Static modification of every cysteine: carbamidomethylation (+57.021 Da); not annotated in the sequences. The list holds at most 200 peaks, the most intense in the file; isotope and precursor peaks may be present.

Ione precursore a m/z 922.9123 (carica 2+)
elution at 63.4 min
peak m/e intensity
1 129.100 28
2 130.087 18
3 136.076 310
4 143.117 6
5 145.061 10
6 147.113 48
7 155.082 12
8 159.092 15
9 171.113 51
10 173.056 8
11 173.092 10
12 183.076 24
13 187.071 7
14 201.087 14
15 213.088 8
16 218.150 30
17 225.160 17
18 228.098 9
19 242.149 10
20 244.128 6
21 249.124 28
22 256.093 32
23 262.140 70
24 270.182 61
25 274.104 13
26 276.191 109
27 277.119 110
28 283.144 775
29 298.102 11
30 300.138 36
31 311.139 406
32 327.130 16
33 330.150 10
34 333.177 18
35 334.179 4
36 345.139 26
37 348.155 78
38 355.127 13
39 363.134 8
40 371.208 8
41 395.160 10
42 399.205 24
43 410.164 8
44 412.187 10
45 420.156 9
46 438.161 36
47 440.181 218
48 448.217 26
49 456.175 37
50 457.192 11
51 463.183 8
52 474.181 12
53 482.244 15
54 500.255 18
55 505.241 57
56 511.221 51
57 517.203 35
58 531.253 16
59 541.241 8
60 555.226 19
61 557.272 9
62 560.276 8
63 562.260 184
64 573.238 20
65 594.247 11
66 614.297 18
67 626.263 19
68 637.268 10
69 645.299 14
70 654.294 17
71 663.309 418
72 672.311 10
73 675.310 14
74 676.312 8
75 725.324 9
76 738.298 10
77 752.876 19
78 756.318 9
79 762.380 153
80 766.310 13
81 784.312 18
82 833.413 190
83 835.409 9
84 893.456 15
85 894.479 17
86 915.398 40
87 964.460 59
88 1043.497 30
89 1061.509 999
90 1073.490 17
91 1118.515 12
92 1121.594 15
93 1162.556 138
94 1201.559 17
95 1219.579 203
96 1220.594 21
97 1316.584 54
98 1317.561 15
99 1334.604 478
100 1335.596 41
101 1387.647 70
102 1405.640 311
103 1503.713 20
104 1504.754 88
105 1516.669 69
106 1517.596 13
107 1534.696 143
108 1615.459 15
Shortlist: {"YFEAN[+0.9840]GTPMAVTGGWDK": "99%"}
Mods: deamidation on N5
From protein: Poly(A)+ RNA export protein (SMACR_05598, A0A8S8ZHL0)
Location: 127-143
Species: Sordaria macrospora
Precursor neutral mass: 1843.810 Da
Identified fragments:
- 147.113: y1
- 262.140: y2
- 448.217: y3
- 505.241: y4
- 562.260: y5
- 663.309: y6
- 762.380: y7
- 833.413: y8
- 964.460: y9
- 1061.509: y10
- 531.253: y10++
- 1162.556: y11
- 1219.579: y12
- 1334.604: y13
- 1405.640: y14
- 1534.696: y15
- 311.139: b2
- 440.181: b3
- 511.221: b4
- 784.312: b7
- 129.100: y1-H2O
- 130.087: y1-NH3
- 244.128: y2-H2O
- 645.299: y6-H2O
- 1043.497: y10-H2O
- 1201.559: y12-H2O
- 1316.584: y13-H2O
- 1317.561: y13-NH3
- 1387.647: y14-H2O
- 1516.669: y15-H2O
- 766.310: b7-H2O
- 283.144: a2
- 412.187: a3
- 756.318: a7
- 143.117: int AV-CO
- 145.061: int N[+0.9840]G-CO
- 171.113: int AV
- 173.056: int N[+0.9840]G
- 173.092: int EA-CO
- 183.076: int EA-H2O
- 187.071: int AN[+0.9840]
- 201.087: int EA
- 249.124: int FE-CO
- 256.093: int N[+0.9840]GT-H2O
- 274.104: int N[+0.9840]GT
- 277.119: int FE
- 300.138: int PMA
- 330.150: int TPM
- 345.139: int AN[+0.9840]GT
- 348.155: int FEA
- 399.205: int PMAV
- 463.183: int FEAN[+0.9840]
- 500.255: int PMAVT
- 557.272: int PMAVTG
- 136.076: imm(Y)
- 159.092: imm(W)

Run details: Material from Sordaria macrospora was analysed. The sample: strain: R19027 (wild type); genotype: wild type; genome: PRJNA391581; material: mycelium; time: 7 days; medium: BMM liquid medium; method: trypsin digestion, pH 8. Digestion enzyme: trypsin.